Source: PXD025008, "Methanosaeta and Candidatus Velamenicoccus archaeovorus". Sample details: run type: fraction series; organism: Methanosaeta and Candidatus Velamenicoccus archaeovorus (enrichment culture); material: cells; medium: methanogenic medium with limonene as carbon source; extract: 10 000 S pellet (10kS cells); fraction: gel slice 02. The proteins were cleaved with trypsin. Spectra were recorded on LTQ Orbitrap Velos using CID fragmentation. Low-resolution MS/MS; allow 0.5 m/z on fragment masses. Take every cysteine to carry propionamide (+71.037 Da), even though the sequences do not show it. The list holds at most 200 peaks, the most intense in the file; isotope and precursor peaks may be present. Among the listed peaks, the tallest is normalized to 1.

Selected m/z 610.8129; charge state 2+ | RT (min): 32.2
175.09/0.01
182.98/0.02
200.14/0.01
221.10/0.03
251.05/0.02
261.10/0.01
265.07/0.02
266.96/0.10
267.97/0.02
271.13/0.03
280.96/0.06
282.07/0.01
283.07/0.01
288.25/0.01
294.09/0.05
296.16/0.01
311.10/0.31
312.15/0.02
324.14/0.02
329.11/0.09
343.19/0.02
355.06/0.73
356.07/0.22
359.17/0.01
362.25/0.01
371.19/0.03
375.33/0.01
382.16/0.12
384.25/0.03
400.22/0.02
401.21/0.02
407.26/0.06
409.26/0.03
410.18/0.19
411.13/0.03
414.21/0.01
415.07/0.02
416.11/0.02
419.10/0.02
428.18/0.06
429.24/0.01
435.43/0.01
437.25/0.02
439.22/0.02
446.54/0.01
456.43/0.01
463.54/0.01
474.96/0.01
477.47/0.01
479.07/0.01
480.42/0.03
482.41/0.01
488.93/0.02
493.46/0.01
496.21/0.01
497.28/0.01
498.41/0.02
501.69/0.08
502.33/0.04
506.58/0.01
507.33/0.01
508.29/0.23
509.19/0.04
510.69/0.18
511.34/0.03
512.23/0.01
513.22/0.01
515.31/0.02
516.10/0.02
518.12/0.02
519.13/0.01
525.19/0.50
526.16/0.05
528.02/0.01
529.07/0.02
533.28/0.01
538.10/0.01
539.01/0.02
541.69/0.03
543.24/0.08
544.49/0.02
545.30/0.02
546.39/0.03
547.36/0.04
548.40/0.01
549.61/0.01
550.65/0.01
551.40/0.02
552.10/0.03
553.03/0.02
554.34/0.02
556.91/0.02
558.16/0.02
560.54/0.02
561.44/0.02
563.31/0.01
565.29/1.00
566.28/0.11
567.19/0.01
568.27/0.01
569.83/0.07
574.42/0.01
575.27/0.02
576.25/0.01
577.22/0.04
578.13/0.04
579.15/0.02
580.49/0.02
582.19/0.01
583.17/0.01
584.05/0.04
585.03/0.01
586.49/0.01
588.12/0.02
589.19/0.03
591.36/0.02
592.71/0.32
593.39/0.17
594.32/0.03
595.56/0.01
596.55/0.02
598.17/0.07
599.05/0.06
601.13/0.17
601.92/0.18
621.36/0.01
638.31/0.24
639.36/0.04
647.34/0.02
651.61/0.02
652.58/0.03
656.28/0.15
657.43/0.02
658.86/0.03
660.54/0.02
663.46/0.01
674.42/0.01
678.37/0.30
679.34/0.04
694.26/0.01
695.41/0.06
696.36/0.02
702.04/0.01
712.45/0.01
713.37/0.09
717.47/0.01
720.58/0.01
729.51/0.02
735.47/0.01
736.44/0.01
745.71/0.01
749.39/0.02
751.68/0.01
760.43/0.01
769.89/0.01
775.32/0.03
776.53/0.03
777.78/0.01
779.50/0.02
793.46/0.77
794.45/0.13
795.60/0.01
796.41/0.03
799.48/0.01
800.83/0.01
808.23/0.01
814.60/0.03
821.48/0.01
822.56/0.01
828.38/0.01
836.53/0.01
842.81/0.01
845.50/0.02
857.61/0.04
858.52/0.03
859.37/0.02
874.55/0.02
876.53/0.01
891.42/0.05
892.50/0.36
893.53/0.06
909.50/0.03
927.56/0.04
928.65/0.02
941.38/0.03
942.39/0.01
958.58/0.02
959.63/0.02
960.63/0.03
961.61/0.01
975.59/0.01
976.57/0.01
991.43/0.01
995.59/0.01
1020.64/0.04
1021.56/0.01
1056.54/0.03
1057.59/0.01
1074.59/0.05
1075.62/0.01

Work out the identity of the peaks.
- 294.09: y2
- 407.26: y3
- 508.29: y4
- 565.29: y5
- 678.37: y6
- 793.46: y7
- 892.50: y8
- 510.69: y9++
- 329.11: b3
- 428.18: b4
- 543.24: b5
- 656.28: b6
- 713.37: b7
- 927.56: b9
- 547.36: y5-H2O
- 311.10: b3-H2O
- 410.18: b4-H2O
- 525.19: b5-H2O
- 638.31: b6-H2O
- 695.41: b7-H2O
- 796.41: b8-H2O
- 909.50: b9-H2O
- 1056.54: b10-H2O
- 400.22: a4
- 601.92: precursor-H2O++
- 429.24: b4 isotope
- 509.19: y4 isotope
- 548.40: y5-H2O isotope
- 566.28: y5 isotope
- 657.43: b6 isotope
- 679.34: y6 isotope
- 794.45: y7 isotope
- 893.53: y8 isotope
- 928.65: b9 isotope
- 1057.59: b10-H2O isotope

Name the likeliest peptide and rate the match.
EAQVDIGTIM[Oxidation]K (99%)

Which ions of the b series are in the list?
b3, b4, b5, b6, b7 and b9.